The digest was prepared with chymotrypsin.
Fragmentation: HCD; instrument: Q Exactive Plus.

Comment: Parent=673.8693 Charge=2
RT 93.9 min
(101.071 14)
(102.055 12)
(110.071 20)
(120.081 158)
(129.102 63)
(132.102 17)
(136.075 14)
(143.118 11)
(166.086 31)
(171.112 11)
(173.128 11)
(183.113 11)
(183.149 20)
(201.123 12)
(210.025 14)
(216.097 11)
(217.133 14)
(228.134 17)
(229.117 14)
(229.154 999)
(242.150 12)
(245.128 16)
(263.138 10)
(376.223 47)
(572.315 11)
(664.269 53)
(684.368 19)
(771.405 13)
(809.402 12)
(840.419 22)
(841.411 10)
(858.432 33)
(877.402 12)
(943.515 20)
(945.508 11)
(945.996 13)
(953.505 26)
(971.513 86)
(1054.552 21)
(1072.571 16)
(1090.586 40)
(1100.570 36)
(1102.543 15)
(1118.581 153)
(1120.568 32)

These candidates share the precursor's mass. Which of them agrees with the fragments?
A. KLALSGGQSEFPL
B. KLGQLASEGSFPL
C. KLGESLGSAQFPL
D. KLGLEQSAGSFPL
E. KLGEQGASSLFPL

(E)
Totals of matched b and y ions: 5 for A, 5 for B, 5 for C, 5 for D and 8 for E.

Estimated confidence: 99%
Marked peaks: {"132.102": "y1", "229.154": "y2", "376.223": "y3", "684.368": "b7", "771.405": "b8", "858.432": "b9", "971.513": "b10", "1118.581": "b11", "840.419": "b9-H2O", "841.411": "b9-NH3", "953.505": "b10-H2O", "1100.570": "b11-H2O", "943.515": "a10", "1090.586": "a11", "143.118": "internal LG-CO", "171.112": "internal LG", "173.128": "internal SL-CO", "183.113": "internal SL-H2O", "201.123": "internal SL", "216.097": "internal GAS", "217.133": "internal FP-CO", "245.128": "internal FP", "101.071": "imm Q", "102.055": "imm E", "120.081": "imm F"}